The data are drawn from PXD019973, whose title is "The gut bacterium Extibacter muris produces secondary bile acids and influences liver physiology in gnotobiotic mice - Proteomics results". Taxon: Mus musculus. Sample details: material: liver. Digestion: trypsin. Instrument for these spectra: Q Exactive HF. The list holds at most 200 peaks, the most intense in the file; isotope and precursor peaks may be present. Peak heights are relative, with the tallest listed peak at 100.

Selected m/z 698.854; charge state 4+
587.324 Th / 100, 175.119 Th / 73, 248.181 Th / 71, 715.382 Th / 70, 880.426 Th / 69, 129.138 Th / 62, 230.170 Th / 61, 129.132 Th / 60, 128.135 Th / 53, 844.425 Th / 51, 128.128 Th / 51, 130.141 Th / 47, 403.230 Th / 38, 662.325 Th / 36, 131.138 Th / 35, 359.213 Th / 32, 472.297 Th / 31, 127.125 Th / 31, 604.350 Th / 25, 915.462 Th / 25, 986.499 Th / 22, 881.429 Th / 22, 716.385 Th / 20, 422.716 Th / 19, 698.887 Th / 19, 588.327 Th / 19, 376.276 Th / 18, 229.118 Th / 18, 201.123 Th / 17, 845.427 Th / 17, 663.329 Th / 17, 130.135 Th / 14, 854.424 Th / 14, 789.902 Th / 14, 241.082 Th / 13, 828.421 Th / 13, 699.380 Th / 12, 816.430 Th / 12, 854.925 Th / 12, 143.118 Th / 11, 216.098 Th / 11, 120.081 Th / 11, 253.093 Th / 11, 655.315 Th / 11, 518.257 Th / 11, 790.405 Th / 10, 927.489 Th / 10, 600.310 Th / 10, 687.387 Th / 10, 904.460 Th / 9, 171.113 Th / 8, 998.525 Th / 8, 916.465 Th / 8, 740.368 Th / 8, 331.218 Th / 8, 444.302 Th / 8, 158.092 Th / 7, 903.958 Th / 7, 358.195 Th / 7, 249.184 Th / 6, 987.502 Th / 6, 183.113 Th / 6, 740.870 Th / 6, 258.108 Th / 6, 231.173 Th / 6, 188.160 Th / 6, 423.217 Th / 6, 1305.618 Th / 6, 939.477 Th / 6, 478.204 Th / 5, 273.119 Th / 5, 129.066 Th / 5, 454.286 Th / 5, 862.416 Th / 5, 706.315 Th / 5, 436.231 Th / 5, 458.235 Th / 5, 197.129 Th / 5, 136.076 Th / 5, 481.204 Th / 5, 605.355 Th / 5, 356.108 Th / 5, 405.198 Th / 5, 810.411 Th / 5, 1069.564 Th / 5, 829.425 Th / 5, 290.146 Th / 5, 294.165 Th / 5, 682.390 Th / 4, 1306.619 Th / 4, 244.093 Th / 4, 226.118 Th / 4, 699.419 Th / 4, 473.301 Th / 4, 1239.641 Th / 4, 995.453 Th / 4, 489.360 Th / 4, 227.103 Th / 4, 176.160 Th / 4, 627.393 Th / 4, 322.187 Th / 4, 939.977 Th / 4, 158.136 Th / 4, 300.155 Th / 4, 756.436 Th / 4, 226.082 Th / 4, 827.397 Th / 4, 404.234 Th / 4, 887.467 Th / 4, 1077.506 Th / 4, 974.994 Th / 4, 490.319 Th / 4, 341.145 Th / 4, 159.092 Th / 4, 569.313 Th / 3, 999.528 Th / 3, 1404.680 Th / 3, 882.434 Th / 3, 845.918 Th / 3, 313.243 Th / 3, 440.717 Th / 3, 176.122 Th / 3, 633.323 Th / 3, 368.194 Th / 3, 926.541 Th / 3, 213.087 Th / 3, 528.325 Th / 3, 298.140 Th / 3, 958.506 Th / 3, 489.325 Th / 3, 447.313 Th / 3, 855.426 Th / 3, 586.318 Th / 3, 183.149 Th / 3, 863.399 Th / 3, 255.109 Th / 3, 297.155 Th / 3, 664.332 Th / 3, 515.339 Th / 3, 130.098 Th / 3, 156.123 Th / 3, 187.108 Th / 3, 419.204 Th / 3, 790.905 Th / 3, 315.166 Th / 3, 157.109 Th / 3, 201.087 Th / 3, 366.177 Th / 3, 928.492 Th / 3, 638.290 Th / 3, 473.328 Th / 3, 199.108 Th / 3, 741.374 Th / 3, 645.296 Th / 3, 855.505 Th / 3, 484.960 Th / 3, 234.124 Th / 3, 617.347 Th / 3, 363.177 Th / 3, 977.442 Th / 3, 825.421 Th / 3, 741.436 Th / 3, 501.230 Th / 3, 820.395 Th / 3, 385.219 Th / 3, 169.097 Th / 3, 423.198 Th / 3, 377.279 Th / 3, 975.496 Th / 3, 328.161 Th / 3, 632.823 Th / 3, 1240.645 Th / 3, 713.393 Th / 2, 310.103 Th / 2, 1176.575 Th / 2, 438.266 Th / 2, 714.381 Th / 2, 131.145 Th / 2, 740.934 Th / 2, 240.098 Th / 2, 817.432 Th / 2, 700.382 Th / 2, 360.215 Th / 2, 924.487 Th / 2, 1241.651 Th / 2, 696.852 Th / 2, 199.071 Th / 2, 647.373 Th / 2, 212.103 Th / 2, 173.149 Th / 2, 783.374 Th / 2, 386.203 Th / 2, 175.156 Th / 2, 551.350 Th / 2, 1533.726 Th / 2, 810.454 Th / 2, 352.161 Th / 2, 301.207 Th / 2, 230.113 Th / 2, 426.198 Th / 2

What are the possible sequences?
(tmt)-EIDQEAAVEVSQLRDPQHDLDR
ID confidence: 0.99

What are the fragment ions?
ion	m/z
reporter	127.125
reporter	128.128
reporter	128.135
reporter	129.132
reporter	129.138
reporter	130.135
reporter	130.141
reporter	131.138
reporter	131.145
AV-CO internal	143.118
y1-H2O	157.109
y1-NH3	158.092
VS-H2O internal	169.097
AV internal	171.113
y1	175.119
y1 13C	176.122
VS internal	187.108
EA internal	201.087
ID-CO internal	201.123
DP internal	213.087
SQ internal	216.098
PQ internal	226.118
ID internal	229.118
QE-CO internal	230.113
tag ion	230.170
tag ion 13C	231.173
QE-H2O internal	240.098
DQ internal	244.093
HD internal	253.093
QE internal	258.108
y2-NH3	273.119
y2	290.146
VSQ-H2O internal	297.155
AVE internal	300.155
VSQ internal	315.166
y5 2+	328.161
a1	331.218
DPQ internal	341.145
b1	359.213
b1 13C	360.215
PQH internal	363.177
HDL internal	366.177
y3-H2O	385.219
y3-NH3	386.203
y3	403.230
y3 13C	404.234
y7 2+	440.717
a2	444.302
b2-H2O	454.286
b2	472.297
b2 13C	473.301
DPQH internal	478.204
HDLD internal	481.204
y4-NH3	501.230
y4	518.257
b3-H2O	569.313
b3	587.324
b3 13C	588.327
y10 2+	632.823
y10 2+ 13C	633.323
y5-NH3	638.290
y5	655.315
a4	687.387
y11 2+	696.852
PQHDLD internal	706.315
b4	715.382
b4 13C	716.385
y12 2+	740.368
y12 2+ 13C	740.870
y12 2+ 13C2	741.374
y6	783.374
y13 2+	789.902
y13 2+ 13C	790.405
y13 2+ 13C2	790.905
a5	816.430
a5 13C	817.432
b5-NH3	827.397
b5	844.425
b5 13C	845.427
y14-NH3 2+	845.918
y14 2+	854.424
y14 2+ 13C	854.925
y14 2+ 13C2	855.426
y7-H2O	862.416
y7-NH3	863.399
y7	880.426
y7 13C	881.429
y7 13C2	882.434
a6	887.467
y15 2+	903.958
y15 2+ 13C	904.460
b6	915.462
b6 13C	916.465
y16 2+	939.477
y16 2+ 13C	939.977
a7	958.506
y17 2+	974.994
y17 2+ 13C	975.496
y8-H2O	977.442
b7	986.499
b7 13C	987.502
y8	995.453

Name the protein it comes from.
Cytochrome b-c1 complex subunit Rieske, mitochondrial (Uqcrfs1, Q9CR68), residues 183 to 204.

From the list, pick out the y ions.
y1, y2, y3, y4, y5, y6, y7, y8, y10, y11, y12, y13, y14, y15, y16 and y17.

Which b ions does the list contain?
b1, b2, b3, b4, b5, b6 and b7.

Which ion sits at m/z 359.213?
m/z: 359.213 | Ion: b1 | Description: the first residue (E), charge 1+